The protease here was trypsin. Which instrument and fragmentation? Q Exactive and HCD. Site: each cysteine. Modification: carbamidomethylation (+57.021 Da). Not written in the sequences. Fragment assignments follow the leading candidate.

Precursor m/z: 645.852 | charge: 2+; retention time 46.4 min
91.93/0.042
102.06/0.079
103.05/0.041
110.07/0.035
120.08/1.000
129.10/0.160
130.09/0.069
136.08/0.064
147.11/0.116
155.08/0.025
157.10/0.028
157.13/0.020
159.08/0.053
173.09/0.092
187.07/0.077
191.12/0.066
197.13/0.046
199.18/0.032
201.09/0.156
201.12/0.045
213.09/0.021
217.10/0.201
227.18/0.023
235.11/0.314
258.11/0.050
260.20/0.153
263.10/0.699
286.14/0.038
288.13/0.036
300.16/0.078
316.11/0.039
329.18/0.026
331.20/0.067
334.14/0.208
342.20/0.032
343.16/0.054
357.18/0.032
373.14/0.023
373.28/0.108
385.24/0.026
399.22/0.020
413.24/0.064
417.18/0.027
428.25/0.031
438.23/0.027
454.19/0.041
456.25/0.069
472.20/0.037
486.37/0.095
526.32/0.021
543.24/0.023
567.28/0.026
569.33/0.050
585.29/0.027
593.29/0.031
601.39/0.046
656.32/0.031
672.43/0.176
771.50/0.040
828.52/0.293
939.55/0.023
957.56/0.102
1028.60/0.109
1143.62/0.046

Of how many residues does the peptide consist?
12 residues long.

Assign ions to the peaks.
102.06	immonium E
120.08	immonium F
129.10	y1-H2O
130.09	y1-NH3
147.11	y1
157.10	internal GV
159.08	internal DA-CO
173.09	internal AE-CO
187.07	internal DA
199.18	internal II-CO
201.09	internal AE
227.18	internal II
235.11	a2
258.11	internal AEG
260.20	y2
263.10	b2
286.14	internal EGV
300.16	internal ADI
316.11	internal DAE
334.14	b3
342.20	internal DII
343.16	internal GVAD
357.18	internal AEGV
373.14	internal DAEG
373.28	y3
399.22	internal VADI
413.24	internal ADII
486.37	y4
601.39	y5
672.43	y6
771.50	y7
828.52	y8
939.55	y9-H2O
957.56	y9
1028.60	y10
1143.62	y11

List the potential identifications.
FDAEGVADIILK
Est. probability: 0.99
Not ruled out: nothing close